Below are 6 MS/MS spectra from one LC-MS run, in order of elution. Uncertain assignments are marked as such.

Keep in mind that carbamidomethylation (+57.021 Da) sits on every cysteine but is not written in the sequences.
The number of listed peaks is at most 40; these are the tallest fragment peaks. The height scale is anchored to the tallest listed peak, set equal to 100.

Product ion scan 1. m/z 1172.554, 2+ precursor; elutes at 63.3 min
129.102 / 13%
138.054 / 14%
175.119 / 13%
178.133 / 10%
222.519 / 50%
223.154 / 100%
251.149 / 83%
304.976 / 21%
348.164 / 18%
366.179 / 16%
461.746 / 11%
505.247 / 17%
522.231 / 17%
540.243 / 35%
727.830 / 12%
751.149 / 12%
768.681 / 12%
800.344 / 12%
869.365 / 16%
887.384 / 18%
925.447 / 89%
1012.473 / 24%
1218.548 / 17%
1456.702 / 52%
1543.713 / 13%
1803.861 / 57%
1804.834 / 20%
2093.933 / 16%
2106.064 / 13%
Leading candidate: HIDSSPYSPAYLSPPPESGWR isolated at M+1 (prob. 0.99)
Fragment ions: a2 (223.154), y8 (925.447), b2 (251.149), y16 (1803.861), y13 (1456.702), b5 (540.243), y9 (1012.473), b3-H2O (348.164), b8 (887.384), b5-H2O (522.231), y4 (505.247), b11 (1218.548), b3 (366.179), b8-H2O (869.365), y1 (175.119), b7 (800.344)

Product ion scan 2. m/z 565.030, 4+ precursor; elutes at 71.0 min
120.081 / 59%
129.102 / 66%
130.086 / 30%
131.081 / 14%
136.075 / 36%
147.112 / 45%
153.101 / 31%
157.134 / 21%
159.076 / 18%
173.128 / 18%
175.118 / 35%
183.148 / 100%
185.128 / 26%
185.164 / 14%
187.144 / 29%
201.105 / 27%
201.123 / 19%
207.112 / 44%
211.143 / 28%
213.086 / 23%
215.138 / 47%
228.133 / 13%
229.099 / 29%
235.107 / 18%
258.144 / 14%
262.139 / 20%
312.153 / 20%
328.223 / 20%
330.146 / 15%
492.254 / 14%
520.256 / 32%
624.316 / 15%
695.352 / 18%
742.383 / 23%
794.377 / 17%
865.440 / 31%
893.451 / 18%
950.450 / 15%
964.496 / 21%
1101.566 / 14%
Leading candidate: LPMTPSKDWLHMDTVELDK isolated at M+1 (prob. 0.60) / something else (prob. 0.40)
Fragment ions: a2 (183.148), y1-H2O (129.102), y1 (147.112), b9-NH3 2+ (520.256), y1-NH3 (130.086), b2 (211.143), y2 (262.139), int PMT (330.146), y8 (950.450)

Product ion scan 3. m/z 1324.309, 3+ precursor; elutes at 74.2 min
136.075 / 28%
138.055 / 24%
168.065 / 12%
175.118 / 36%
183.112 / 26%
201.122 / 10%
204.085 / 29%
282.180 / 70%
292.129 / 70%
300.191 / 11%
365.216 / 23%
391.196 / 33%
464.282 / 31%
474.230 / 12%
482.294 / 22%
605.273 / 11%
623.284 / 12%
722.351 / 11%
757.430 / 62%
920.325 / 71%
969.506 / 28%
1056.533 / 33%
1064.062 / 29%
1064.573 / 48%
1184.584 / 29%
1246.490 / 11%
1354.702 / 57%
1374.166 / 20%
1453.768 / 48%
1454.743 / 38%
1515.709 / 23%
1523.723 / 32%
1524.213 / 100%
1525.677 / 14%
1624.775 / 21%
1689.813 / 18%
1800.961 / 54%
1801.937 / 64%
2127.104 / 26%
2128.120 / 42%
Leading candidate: VTVYQMSLPSDSTGMEDPTQPHIVGIQSPDQQAALAR isolated at M+3 (prob. 0.90)
Fragment ions: y29 2+ isotope (1524.213), b3-H2O (282.180), int YQ (292.129), y7 (757.430), y13 (1354.702), y17 (1800.961), y14 (1453.768), y20 isotope (2128.120), y1 (175.118), y10 (1056.533), int VYQ (391.196), y29 2+ (1523.723), y20 2+ (1064.062), immonium Y (136.075), y9 (969.506), b2-H2O (183.112), y20 (2127.104), y26 2+ (1374.166), b3 (300.191), b6 (722.351), b2 (201.122)

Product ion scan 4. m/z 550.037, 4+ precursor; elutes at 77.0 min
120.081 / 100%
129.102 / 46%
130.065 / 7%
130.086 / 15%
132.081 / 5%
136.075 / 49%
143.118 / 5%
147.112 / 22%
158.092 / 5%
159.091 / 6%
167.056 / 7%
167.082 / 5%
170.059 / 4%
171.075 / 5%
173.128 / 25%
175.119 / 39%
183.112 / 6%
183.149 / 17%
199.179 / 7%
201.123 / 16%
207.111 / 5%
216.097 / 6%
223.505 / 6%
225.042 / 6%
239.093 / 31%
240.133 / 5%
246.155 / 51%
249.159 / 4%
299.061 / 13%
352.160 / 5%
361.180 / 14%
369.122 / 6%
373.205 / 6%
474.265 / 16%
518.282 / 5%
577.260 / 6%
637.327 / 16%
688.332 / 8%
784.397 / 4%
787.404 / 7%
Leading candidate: KEGFDPSVVKDPLFYLDAR isolated at M+1 (prob. 0.90)
Fragment ions: immonium F (120.081), y2 (246.155), immonium Y (136.075), y1 (175.119), y4 (474.265), y5 (637.327), y3 (361.180), b5 (577.260), b2-H2O (240.133), y1-NH3 (158.092), y6 (784.397)

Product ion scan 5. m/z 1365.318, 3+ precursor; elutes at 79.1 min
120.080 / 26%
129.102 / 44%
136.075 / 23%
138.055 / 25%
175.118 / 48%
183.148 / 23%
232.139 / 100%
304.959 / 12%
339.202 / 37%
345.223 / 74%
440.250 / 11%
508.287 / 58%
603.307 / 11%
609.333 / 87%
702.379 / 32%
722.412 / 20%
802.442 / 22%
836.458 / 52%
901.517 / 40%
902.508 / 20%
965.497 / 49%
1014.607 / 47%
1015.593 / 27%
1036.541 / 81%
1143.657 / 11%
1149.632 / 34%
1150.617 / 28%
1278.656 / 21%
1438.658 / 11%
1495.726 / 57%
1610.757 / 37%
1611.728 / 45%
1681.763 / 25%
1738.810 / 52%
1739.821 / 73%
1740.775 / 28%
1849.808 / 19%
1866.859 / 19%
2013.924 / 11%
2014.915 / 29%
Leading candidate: KAPIQTYVLGANNEETANYFQGADGCELAENITYLGR isolated at M+3 (prob. 0.95)
Fragment ions: y2 (232.139), y5 (609.333), y9 (1036.541), y3 (345.223), y16 isotope (1739.821), y4 (508.287), y13 (1495.726), y16 (1738.810), y7 (836.458), y8 (965.497), y1 (175.118), b9 (1014.607), b8 (901.517), int PIQ (339.202), y14 (1610.757), y10 (1149.632), int PIQTYV (702.379), y18 isotope (2014.915), immonium F (120.080), y15 (1681.763), immonium Y (136.075), b7 (802.442), y11 (1278.656), y6 (722.412), y17 (1866.859), y17-NH3 (1849.808), int PIQT (440.250), y18 (2013.924), int PIQTY (603.307)

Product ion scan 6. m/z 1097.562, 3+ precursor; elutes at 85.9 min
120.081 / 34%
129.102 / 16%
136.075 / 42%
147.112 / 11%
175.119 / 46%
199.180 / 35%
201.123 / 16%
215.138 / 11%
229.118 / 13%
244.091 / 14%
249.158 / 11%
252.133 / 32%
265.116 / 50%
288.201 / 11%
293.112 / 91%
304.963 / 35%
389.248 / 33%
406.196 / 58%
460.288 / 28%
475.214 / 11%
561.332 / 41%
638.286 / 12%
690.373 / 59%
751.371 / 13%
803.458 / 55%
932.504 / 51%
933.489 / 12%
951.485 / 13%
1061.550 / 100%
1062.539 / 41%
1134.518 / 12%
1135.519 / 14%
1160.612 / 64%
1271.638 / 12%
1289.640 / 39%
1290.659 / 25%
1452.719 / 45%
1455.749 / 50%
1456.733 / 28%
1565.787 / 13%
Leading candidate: EYLVSLINAHSLDPATLYEVEELETATIR isolated at M+1 (prob. 0.95)
Fragment ions: y9 (1061.550), b2 (293.112), y10 (1160.612), y6 (690.373), b3 (406.196), y7 (803.458), b8 (932.504), a2 (265.116), b13 (1455.749), y1 (175.119), y12 (1452.719), immonium Y (136.075), y5 (561.332), y11 (1289.640), y3 (389.248), y4 (460.288), int SL (201.123), y13 (1565.787), int LD (229.118), y11-H2O (1271.638), int TL (215.138), y2 (288.201)

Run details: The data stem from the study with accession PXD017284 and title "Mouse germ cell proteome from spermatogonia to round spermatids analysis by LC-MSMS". The sample was prepared from Mus musculus. Sample details: material: male germ cells; fraction: fraction 3. The proteins had been digested by trypsin. These are HCD spectra acquired on Q Exactive HF.